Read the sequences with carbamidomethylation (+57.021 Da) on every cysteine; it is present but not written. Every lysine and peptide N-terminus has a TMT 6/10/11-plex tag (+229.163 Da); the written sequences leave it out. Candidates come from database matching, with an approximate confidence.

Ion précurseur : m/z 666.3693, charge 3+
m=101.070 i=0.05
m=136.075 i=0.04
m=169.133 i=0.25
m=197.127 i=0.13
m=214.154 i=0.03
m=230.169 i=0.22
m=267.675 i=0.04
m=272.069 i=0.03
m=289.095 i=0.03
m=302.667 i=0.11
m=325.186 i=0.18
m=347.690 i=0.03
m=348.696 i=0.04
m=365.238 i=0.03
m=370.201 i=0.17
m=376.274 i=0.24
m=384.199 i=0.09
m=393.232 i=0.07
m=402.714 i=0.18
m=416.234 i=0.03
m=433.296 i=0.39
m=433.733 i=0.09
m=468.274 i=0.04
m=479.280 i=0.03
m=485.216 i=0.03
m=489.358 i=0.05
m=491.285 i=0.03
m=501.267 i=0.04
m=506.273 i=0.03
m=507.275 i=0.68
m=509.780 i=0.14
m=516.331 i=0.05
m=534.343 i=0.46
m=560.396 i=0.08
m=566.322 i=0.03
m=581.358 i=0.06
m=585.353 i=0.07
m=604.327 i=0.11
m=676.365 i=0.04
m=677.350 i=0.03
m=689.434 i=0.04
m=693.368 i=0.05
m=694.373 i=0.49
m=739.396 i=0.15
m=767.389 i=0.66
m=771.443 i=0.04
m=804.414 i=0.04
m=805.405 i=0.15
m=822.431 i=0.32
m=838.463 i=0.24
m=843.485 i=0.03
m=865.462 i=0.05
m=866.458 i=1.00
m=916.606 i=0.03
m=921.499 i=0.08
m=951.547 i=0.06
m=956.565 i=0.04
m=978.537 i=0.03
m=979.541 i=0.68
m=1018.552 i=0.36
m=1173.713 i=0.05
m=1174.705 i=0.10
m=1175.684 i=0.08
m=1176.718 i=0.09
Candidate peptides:
1. YNPYVLPVQCTGK	very strong, 99%
Modifications: only the fixed ones
Molecular formula: C86[13C]8H147N19[15N]2O24S
Mass error: +0.2 ppm
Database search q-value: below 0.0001
Protein: Sodium/potassium-transporting ATPase subunit beta (ATP1B1, A0ABI7W9M3)
Protein positions: 204-216
Order not shown by the fragments: none
Explained peaks: 101.070 imm(Q), 136.075 imm(Y), 169.133 internal-PV-CO, 197.127 internal-PV, 230.169 intact tag, 267.675 y3++, 289.095 internal-QC, 325.186 internal-PVQ, 347.690 y4++, 365.238 a1, 376.274 y1, 393.232 b1, 402.714 y5-H2O++, 433.296 y2, 479.280 a2, 485.216 internal-PVQC, 501.267 y7-NH3++, 507.275 b2, 509.780 y7++, 516.331 y3-H2O, 534.343 y3, 566.322 y8++, 604.327 b3, 676.365 y4-H2O, 677.350 y4-NH3, 694.373 y4, 739.396 a4, 767.389 b4, 804.414 y5-H2O, 805.405 y5-NH3, 822.431 y5, 838.463 a5, 866.458 b5, 921.499 y6, 951.547 a6, 979.541 b6, 1018.552 y7

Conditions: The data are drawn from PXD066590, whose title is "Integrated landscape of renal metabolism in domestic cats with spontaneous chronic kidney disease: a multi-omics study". The sample originates from Felis catus. Conditions of this sample: material: kidney cortex. Digestion protease: trypsin. The experiment used Orbitrap Fusion Lumos as its mass spectrometer.